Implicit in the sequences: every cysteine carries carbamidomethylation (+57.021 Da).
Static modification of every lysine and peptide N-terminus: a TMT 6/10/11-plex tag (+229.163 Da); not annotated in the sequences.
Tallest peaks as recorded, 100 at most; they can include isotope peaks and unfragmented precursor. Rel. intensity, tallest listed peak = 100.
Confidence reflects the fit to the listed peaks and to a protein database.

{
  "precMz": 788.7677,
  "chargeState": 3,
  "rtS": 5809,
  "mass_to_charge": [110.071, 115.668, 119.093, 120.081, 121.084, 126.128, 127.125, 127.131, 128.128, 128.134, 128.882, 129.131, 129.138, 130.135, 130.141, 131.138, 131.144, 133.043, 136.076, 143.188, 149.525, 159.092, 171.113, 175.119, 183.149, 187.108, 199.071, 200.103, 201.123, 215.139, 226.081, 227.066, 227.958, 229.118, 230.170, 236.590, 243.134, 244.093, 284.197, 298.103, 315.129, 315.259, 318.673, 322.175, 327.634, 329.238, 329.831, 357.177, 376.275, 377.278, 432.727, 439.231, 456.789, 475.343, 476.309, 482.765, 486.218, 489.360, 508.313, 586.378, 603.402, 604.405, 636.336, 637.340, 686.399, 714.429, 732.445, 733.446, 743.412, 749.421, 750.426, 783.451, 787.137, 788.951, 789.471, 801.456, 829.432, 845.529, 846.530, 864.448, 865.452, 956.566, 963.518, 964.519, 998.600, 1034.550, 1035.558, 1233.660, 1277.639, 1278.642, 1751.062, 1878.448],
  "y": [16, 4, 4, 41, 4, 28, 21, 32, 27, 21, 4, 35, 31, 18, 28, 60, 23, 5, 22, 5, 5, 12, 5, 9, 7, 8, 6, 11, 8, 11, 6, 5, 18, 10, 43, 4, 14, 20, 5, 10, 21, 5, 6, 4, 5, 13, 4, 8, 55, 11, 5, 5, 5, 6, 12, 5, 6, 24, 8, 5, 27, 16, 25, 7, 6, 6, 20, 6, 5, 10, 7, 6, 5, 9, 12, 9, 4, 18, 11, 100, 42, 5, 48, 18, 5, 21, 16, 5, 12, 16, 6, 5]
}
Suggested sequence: VFCLDVAQDLELENLK
Confidence: very strong, 99%
Could also be: none found
Mods: only the fixed ones
Calculated monoisotopic mass: 2363.2812 Da
Matched intensity: 79%
Cleavages seen: 13 of 15
Protein: AT13091p (rngo, Q9VXF9)
Position in protein: 12-27
Taxon: Drosophila melanogaster
Neutral mass: 2363.281 Da
Stretches of unproven order: Q8-D9, L10-E11
Peak annotations: 120.081 imm. F | 121.084 imm. F 13C | 126.128 tag reporter | 127.125 tag reporter | 127.131 tag reporter | 128.128 tag reporter | 128.134 tag reporter | 129.131 tag reporter | 129.138 tag reporter | 130.135 tag reporter | 130.141 tag reporter | 131.138 tag reporter | 131.144 tag reporter | 133.043 imm. C(cam) | 171.113 int VA | 200.103 int AQ | 201.123 int LD-CO | 215.139 int LE-CO | 229.118 int LD | 230.170 tag ion | 243.134 int LE | 244.093 int QD | 315.129 int AQD | 329.238 b1 | 357.177 int QDL | 376.275 y1 | 377.278 y1 13C | 476.309 b2 | 486.218 int QDLE | 489.360 y2 | 586.378 y3-NH3 | 603.402 y3 | 604.405 y3 13C | 636.336 b3 | 637.340 b3 13C | 714.429 y4-H2O | 732.445 y4 | 733.446 y4 13C | 749.421 b4 | 750.426 b4 13C | 845.529 y5 | 846.530 y5 13C | 864.448 b5 | 865.452 b5 13C | 956.566 y6-H2O | 963.518 b6 | 964.519 b6 13C | 1034.550 b7 | 1035.558 b7 13C | 1277.639 b9 | 1278.642 b9 13C

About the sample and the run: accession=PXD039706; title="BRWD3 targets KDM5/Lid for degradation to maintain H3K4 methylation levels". In terms of species, the sample is from Drosophila melanogaster. The sample: material: embryos; time: 18-24 h after egg laying; extract: anti-HA immunoprecipitation; mixed conditions: BRWD3-HA IP and Oregon-R control IP, 3 replicates each. Digestion of the proteins employed trypsin. Spectra were acquired by HCD fragmentation; the instrument was Orbitrap Fusion.